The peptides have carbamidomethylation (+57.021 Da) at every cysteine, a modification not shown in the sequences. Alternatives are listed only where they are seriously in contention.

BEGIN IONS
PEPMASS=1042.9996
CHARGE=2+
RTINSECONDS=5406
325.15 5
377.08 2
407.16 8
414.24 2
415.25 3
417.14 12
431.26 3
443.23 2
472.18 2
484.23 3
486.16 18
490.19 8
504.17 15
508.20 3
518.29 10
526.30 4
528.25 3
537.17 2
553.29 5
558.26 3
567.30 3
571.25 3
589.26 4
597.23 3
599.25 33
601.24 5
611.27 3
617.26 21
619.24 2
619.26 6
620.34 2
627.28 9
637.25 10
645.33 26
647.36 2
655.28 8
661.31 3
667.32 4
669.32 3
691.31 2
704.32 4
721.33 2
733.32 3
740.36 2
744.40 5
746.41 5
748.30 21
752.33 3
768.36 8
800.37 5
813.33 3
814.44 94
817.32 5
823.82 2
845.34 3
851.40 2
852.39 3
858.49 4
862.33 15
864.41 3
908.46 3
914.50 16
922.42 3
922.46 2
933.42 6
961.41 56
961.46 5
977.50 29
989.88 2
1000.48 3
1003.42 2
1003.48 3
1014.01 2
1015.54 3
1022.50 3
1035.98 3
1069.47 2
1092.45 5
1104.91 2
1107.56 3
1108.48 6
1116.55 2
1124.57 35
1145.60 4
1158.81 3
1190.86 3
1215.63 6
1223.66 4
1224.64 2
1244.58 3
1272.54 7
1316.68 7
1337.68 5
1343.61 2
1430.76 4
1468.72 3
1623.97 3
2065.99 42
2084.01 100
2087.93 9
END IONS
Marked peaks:
| m/z | ion |
|---|---|
| 431.26 | y4 |
| 518.29 | y5 |
| 814.44 | y9 |
| 977.50 | y10 |
| 1124.57 | y11 |
| 1223.66 | y12 |
| 1337.68 | y13 |
| 1468.72 | y14 |
| 417.14 | b4 |
| 504.17 | b5 |
| 617.26 | b6 |
| 748.30 | b7 |
| 862.33 | b8 |
| 961.41 | b9 |
| 1108.48 | b10 |
| 414.24 | y4-17 |
| 1107.56 | y11-17 |
| 486.16 | b5-18 |
| 599.25 | b6-18 |
| 589.26 | a6 |
Proposed sequence: [-17.0265]-QSAM[+15.9949]SIMNVFYPAGASGLNK
Assignment confidence: 99%
Backbone bonds with an ion: 10 of 19
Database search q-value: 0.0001
Observed mass: 2083.985 Da
Another precursor seems to contribute: EYNTFITAETGLVGSSPAAR/2 at m/z 1042.52, with b4 508.20, y7 645.33, b5 655.28, y8 744.40, b6 768.36, y10 914.50, y13 1215.63, y14 1316.68

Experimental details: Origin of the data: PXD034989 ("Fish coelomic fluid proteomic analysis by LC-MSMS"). Protease used: trypsin. The instrument used was timsTOF Pro.